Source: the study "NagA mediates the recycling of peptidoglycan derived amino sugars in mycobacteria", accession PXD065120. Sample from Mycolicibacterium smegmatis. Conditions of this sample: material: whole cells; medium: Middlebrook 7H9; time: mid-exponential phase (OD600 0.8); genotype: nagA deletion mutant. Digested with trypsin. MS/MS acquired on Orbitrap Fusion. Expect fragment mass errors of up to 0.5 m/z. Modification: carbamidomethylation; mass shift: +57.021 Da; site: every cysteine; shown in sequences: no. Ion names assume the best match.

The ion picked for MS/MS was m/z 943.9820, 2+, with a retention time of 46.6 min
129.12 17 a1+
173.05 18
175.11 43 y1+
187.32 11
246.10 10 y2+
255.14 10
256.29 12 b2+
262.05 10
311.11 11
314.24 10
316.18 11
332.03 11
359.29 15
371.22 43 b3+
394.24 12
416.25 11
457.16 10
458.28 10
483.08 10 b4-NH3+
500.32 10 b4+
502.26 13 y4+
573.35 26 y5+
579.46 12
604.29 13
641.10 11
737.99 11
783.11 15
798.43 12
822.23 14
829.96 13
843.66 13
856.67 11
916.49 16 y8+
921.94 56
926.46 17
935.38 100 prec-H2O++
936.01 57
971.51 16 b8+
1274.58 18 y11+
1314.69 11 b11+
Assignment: RVDELQTELTEAQQAR
Match probability: 99%
Modifications: none
Formula: C77H131N25O30
Monoisotopic mass: 1885.9494 Da
Precursor mass error: +0.0 ppm
Matched intensity: 46%
Backbone bonds with an ion: 9 of 15
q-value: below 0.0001
From protein: Uncharacterized protein (MSMEG_4306, A0R095)
Protein positions: 137-152
Species: Mycolicibacterium smegmatis
Order not shown by the fragments: R1-V2, Q6-E8, L9-E11